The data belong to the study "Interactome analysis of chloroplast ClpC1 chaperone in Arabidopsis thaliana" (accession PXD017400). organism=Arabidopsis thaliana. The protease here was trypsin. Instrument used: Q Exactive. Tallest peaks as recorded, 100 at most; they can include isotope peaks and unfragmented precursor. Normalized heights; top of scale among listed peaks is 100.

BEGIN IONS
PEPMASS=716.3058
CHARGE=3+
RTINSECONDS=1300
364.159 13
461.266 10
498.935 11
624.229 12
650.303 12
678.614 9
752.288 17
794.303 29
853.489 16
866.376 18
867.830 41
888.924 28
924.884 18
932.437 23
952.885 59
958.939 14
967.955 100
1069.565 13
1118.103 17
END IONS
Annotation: 624.229 -> y(4); 752.288 -> y(5); 794.303 -> y(12)^2; 867.830 -> y(13)^2; 952.885 -> y(15)^2
Putative peptide: NKGLFSFYEDGHQEC[Carbamidomethyl]C[Carbamidomethyl]R (fairly confident)
Elemental formula: C91H131N27O30S2; Theoretical neutral mass: 2145.8997 Da; Explained intensity: 34%; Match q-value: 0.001